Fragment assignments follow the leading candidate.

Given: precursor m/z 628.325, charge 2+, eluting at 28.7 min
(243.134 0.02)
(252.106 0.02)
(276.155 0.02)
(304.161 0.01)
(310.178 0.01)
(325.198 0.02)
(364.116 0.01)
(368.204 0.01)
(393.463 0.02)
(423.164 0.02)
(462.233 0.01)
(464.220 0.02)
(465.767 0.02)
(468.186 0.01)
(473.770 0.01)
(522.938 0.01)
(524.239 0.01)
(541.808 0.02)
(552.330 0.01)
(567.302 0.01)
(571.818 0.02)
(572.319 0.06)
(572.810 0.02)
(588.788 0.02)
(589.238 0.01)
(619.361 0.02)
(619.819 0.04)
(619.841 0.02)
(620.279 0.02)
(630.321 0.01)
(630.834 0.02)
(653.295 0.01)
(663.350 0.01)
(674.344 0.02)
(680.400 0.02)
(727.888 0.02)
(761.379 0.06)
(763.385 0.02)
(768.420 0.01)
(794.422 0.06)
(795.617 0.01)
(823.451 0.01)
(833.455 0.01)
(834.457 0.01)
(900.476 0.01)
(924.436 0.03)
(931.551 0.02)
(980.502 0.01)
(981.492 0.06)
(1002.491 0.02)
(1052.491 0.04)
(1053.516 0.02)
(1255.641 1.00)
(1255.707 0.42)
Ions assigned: 1255.64 = p, 794.42 = b7, 619.82 = p-NH3(2+), 276.16 = y2, 1002.49 = y8, 462.23 = y3, 368.20 = b3, 980.50 = b8
Candidate: RPNPELSWEK, highly likely, 90%
PTMs: none
Chemical formula: C56H86N16O17
Bond coverage: 4 of 9
Organism: Flavobacterium johnsoniae
Observed mass: 1254.635 Da

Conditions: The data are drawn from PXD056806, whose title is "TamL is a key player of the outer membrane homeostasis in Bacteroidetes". Biological source: Flavobacterium johnsoniae. Enzymatic digestion was performed using trypsin. What were the spectra measured on? timsTOF Pro.